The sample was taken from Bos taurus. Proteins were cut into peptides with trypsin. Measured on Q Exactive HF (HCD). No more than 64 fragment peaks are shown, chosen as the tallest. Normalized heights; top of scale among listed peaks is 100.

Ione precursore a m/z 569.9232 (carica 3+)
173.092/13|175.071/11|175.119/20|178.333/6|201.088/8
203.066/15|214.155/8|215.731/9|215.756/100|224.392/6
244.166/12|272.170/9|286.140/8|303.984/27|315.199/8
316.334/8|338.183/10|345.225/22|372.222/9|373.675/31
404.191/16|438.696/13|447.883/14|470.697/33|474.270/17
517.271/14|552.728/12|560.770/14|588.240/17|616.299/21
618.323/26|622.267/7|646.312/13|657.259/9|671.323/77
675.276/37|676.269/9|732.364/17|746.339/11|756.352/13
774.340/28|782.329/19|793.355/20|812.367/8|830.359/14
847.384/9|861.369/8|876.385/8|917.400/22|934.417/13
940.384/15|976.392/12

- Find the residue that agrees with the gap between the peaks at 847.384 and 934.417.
  They sit 87.033 apart, and that matches serine (S) (residue mass 87.032).

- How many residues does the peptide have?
  17 residues in total.

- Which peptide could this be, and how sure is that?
  #1 DSGRGDSVSDNGSEGLR - near certain

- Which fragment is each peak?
  b7 675.276; b8 774.340; y6 618.323; y9-NH3 917.400; y3 345.225; y1 175.119; y7 732.364; y4 474.270; b6 588.240; b2 203.066; y11++ 560.770; y8-NH3 830.359; y9 934.417; b10 976.392; a2 175.071; a8 746.339; b7-H2O 657.259; y8 847.384; b9 861.369
Probably mixed in: AEM(ox)M(ox)ELNDR/2 at m/z 570.74, with b2 201.088; y3 404.191; y4 517.271; y5 646.312; y6 793.355; y7 940.384